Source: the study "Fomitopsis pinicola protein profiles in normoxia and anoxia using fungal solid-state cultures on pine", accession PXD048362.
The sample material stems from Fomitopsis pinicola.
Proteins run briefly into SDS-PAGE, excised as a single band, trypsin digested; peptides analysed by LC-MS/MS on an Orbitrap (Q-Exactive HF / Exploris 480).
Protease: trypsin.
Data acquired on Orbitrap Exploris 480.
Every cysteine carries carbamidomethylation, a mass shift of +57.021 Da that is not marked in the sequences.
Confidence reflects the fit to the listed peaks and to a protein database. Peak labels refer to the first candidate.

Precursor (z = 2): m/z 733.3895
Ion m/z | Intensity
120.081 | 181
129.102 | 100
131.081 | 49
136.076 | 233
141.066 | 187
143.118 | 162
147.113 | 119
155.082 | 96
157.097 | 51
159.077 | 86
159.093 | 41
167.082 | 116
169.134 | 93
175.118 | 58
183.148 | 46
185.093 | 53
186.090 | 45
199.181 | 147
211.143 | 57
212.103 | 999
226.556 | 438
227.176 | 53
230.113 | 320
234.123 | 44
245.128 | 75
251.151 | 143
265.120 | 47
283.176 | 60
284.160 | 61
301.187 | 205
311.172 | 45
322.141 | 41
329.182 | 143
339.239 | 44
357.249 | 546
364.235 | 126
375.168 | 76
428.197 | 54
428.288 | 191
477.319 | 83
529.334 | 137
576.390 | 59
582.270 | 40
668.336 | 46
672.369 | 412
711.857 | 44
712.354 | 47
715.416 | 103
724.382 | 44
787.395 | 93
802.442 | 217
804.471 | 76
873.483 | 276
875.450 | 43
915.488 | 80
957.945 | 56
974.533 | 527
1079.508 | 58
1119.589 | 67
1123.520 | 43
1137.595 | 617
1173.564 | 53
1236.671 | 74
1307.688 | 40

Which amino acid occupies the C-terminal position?
K (lysine).

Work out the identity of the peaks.
147.113 y1 +K | 357.249 y3 +PL | 428.288 y4 +A | 529.334 y5 +T | 715.416 y6 +W | 802.442 y7 +S | 873.483 y8 +A | 974.533 y9 +T | 1137.595 y10 +Y | 1236.671 y11 +V | 1307.688 y12 +A | 159.077 b2 +GT | 230.113 b3 +A | 329.182 b4 +V | 129.102 y1-H2O | 339.239 y3-H2O | 1119.589 y10-H2O | 141.066 b2-H2O | 212.103 b3-H2O | 311.172 b4-H2O | 131.081 a2 | 301.187 a4 | 724.382 precursor-H2O 2+ | 183.148 internal PL-CO | 211.143 internal PL | 265.120 internal YT | 375.168 internal SWT | 136.076 imm(Y) | 159.093 imm(W)

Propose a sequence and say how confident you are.
GTAVYTASWTAPLK (near certain)

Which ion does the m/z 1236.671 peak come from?
The peak at m/z 1236.671 comes from y11, that is, the last 11 residues (VYTASWTAPLK), charge 1+.

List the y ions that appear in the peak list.
y1, y3, y4, y5, y6, y7, y8, y9, y10, y11 and y12.

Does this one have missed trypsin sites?
It has none.

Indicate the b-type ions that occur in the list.
b2, b3 and b4.